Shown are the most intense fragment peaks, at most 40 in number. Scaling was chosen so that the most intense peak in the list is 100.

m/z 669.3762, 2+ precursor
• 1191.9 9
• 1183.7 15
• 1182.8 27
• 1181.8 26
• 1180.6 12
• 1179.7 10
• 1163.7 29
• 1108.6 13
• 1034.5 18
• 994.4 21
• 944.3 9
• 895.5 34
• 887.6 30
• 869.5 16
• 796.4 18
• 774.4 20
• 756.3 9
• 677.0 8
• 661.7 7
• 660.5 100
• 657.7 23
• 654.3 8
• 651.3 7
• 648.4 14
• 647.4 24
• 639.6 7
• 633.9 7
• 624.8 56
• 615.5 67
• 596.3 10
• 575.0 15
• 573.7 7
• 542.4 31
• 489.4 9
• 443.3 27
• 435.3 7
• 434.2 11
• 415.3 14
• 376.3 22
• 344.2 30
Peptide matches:
* (+229.16)-NVVMTLFER [almost certain]
Chemical formula: C57[13C]4H101N14[15N]O16S
Theoretical neutral mass: 1336.7376 Da
Intensity explained: 49%
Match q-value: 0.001
Species: Paratrimastix pyriformis
Precursor neutral mass: 1336.738 Da
Fragment assignments:
• 1191.9 9 "unknown"
• 1183.7 15 "unknown"
• 1182.8 27 "unknown"
• 1181.8 26 "unknown"
• 1180.6 12 "unknown"
• 1179.7 10 "unknown"
• 1163.7 29 "b8"
• 1108.6 13 "unknown"
• 1034.5 18 "b7"
• 994.4 21 "unknown"
• 944.3 9 "unknown"
• 895.5 34 "y7"
• 887.6 30 "b6"
• 869.5 16 "b6-H2O"
• 796.4 18 "y6"
• 774.4 20 "b5"
• 756.3 9 "unknown"
• 677.0 8 "unknown"
• 661.7 7 "unknown"
• 660.5 100 "precursor-H2O++"
• 657.7 23 "unknown"
• 654.3 8 "unknown"
• 651.3 7 "unknown"
• 648.4 14 "unknown"
• 647.4 24 "y5-H2O"
• 639.6 7 "unknown"
• 633.9 7 "unknown"
• 624.8 56 "unknown"
• 615.5 67 "unknown"
• 596.3 10 "unknown"
• 575.0 15 "unknown"
• 573.7 7 "unknown"
• 542.4 31 "b3"
• 489.4 9 "unknown"
• 443.3 27 "b2"
• 435.3 7 "unknown"
• 434.2 11 "y3-NH3"
• 415.3 14 "a2"
• 376.3 22 "unknown"
• 344.2 30 "b1"

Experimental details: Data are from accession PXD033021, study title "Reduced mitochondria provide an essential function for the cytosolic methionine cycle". The material is from Paratrimastix pyriformis. The sample: material: cells; tmt channels: differential centrifugation subcellular fractions (LOPIT). Proteins were digested with trypsin. Mass spectrometer: Orbitrap Fusion. Fragmentation method: CID. The fragment scans are low resolution (about ±0.5 m/z).